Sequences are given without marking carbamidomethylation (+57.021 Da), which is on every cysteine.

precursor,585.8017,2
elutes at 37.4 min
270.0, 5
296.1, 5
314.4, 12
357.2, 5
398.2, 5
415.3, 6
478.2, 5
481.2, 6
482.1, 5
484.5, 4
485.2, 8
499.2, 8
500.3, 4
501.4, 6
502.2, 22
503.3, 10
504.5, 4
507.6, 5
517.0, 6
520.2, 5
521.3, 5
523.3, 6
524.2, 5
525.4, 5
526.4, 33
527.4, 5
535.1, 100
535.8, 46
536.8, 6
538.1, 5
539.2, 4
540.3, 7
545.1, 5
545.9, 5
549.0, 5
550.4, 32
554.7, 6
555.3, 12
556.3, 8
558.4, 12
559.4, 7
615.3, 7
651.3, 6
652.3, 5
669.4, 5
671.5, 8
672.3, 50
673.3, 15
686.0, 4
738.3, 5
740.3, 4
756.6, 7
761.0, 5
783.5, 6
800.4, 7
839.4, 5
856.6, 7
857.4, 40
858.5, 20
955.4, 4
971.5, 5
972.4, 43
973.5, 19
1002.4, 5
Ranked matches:
1) TPDGQGLSTYK(+4.03)	0.99
Monoisotopic mass: 1169.5866 Da; Explained intensity: 60%; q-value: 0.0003; Protein: Proteasome adapter and scaffold protein ECM29 (ECPAS, Q5VYK3); Residues: 1057-1067; Neutral mass: 1169.589 Da; Residues whose order the peaks leave open: T9-K11
Ion assignments:
mz,ion
535.1,y10^2
672.3,y6
972.4,y9
857.4,y8
526.4,y10-H2O^2
502.2,y4
858.5,y8 isotope
973.5,y9 isotope
673.3,y6 isotope
314.4,y2 or b3
503.3,y4 isotope
499.2,b5
485.2,y4-NH3
800.4,y7
615.3,y5
651.3,b7-H2O
481.2,b5-H2O
783.5,y7-NH3
415.3,y3
1002.4,b10-H2O
669.4,b7
738.3,b8-H2O
398.2,y3-NH3
538.1,b6-H2O

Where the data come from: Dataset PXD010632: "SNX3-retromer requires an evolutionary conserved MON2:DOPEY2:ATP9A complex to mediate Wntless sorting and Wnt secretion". Organism: Homo sapiens. SILAC-labelled (light/medium/heavy) RPE-1 cells lysed in NP40 buffer; GFP nanotrap immunoisolation; pooled beads eluted in LDS buffer; SDS-PAGE separation; LC-MS/MS on LTQ Orbitrap Velos. Recorded for this sample: strain: RPE-1; material: cell lysate; extract: GFP nanotrap immunoprecipitation; silac channels: GFP (light), GFP-SNX3 (medium), GFP-SNX12 (heavy). Digestion of the proteins employed trypsin. The measurements used LTQ Orbitrap Velos as the mass spectrometer and CID for fragmentation. Fragment masses are of low resolution, good to about 0.5 m/z.